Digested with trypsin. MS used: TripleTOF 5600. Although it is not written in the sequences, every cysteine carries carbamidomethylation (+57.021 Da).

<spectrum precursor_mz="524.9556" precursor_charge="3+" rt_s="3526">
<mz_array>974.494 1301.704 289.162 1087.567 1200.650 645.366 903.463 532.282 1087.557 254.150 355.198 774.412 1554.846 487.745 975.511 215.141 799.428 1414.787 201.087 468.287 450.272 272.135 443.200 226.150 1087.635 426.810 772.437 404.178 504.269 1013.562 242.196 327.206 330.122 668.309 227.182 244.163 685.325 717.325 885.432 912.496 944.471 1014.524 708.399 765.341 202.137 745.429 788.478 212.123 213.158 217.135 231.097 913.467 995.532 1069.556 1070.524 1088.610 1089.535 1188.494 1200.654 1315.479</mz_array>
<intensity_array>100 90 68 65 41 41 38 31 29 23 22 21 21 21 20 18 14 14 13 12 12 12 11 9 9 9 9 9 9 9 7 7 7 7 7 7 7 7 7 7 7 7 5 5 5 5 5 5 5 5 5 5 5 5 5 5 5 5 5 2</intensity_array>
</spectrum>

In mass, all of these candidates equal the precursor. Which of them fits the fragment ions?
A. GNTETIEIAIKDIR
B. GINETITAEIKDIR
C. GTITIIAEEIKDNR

Option: C; peptide: GTITIIAEEIKDNR. Matched b and y fragment ions: 0 for A, 0 for B and 11 for C.

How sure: 0.99
Peak labels: y2 289.162, y4 532.282, y5 645.366, y6 774.412, y7 903.463, y8 974.494, y8^2+ 487.745, y9 1087.567, y10 1200.654, y11 1301.704, y12 1414.787, y2-17 272.135, y7-18 885.432, y9-18 1069.556, b3-18 254.150, b4-18 355.198, b5-18 468.287, a3 244.163, int AE 201.087, int TI 215.141